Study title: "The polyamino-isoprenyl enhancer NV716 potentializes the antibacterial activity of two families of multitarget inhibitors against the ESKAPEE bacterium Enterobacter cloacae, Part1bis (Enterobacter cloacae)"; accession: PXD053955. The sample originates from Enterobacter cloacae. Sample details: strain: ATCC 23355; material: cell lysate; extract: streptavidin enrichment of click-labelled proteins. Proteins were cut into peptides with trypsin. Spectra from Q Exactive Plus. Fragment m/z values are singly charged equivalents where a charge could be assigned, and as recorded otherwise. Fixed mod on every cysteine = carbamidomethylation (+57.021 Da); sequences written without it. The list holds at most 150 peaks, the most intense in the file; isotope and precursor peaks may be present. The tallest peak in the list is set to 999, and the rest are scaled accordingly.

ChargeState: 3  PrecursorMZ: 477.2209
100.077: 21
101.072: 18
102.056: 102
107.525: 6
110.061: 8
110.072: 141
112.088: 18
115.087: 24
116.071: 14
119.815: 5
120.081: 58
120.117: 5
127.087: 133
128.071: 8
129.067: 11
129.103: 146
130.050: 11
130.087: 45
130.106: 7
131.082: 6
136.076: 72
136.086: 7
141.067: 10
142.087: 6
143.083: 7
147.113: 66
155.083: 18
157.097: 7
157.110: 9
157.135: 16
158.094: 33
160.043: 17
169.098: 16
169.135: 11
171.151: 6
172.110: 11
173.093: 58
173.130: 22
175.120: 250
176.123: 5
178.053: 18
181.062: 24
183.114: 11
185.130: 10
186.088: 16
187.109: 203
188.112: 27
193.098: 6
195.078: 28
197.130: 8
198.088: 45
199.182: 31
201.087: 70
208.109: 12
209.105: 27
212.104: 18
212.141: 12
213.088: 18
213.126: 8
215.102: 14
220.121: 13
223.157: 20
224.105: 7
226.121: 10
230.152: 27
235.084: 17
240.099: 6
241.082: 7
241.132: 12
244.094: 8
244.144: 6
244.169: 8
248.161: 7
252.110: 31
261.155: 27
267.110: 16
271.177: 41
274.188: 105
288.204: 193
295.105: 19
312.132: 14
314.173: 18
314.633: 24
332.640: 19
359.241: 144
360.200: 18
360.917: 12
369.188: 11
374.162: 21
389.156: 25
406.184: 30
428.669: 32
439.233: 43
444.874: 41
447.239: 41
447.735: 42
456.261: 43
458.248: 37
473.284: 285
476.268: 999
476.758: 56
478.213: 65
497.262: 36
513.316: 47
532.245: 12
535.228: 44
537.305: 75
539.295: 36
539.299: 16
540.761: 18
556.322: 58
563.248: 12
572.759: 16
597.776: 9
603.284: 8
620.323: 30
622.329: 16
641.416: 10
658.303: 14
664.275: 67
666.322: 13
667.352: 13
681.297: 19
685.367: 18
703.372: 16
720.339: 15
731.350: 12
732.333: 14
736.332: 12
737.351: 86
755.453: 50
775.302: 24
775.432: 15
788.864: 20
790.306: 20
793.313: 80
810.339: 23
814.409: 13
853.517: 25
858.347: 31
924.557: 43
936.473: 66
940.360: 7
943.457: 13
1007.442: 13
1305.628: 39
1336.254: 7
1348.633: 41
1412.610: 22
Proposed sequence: K[+43.0058]NHEEEM[+15.9949]NALR - favoured, 75% or [+43.0058]-KNHEEEM[+15.9949]NALR - outside chance, 15%
The peaks do not settle the modification site.
Peak annotations for the leading candidate:
mz,ion
102.06,Imm-E
110.07,Imm-H
112.09,Imm-R-NH3
157.11,y1-H2O+
158.09,y1-NH3+
175.12,y1+
176.12,y1+ isotope
271.18,y2-NH3+
288.20,y2+
332.64,b5-NH3++
359.24,y3+
406.18,b3-NH3+
456.26,y4-NH3+
473.28,y4+
535.23,b4-NH3+
540.76,y9-CH4SO++
556.32,y5-CH4SO+
572.76,y9++
620.32,y5+
664.28,b5-NH3+
681.30,b5+
685.37,y6-CH4SO+
731.35,y6-H2O+
732.33,y6-NH3+
793.31,b6-NH3+
810.34,b6+
814.41,y7-CH4SO+
943.46,y8-CH4SO+
1007.44,y8+